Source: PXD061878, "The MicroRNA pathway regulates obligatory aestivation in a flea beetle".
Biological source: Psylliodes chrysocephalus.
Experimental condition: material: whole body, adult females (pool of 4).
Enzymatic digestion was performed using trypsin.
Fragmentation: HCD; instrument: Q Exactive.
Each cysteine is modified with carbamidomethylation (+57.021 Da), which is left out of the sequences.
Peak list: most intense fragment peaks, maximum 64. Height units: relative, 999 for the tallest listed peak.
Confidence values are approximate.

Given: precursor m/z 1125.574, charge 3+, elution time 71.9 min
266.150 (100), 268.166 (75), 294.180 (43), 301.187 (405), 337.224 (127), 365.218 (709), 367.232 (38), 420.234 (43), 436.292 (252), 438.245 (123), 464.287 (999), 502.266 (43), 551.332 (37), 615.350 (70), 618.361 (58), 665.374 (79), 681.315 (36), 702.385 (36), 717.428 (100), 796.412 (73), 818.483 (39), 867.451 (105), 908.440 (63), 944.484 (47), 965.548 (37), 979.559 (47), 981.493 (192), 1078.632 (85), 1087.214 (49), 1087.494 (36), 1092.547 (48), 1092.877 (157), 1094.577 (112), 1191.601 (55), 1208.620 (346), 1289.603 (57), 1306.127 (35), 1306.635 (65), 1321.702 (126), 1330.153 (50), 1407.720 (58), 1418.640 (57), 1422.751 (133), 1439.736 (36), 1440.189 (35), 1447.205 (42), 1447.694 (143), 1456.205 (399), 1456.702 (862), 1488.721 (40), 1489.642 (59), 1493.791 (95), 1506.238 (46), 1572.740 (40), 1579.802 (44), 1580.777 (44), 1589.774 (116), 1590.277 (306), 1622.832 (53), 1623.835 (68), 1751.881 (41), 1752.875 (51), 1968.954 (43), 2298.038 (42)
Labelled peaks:
int. PPA 266.15
int. PAV 268.17
b3 294.18
y3 301.19
a4 337.22
b4 365.22
y4-H2O 420.23
a5 436.29
y4 438.25
b5 464.29
int. PGVTF 502.27
y5 551.33
int. PGVTFL 615.35
b7 618.36
y6 665.37
b8 717.43
y7 796.41
b9 818.48
y8 867.45
b10 965.55
y9 981.49
b11 1078.63
y32^3 1092.55
y32^3 13C 1092.88
y10 1094.58
y11-NH3 1191.60
y11 1208.62
y12 1321.70
y13 1422.75
y28-H2O^2 1447.21
y28-NH3^2 1447.69
y28^2 1456.21
y28^2 13C 1456.70
y14 1493.79
y31-H2O^2 1580.78
y15 1622.83
b17 1623.84
y16 1751.88
b18 1752.88
Candidates, best first:
* VPPAVPGVTFLSGGQSEEEATINLNAMNLHPGK: 99%
Modifications: none; Chemical formula: C148H236N40O48S; Monoisotopic mass: 3373.6976 Da; Intensity explained: 82%; Organism: Psylliodes chrysocephalus; Neutral mass: 3373.700 Da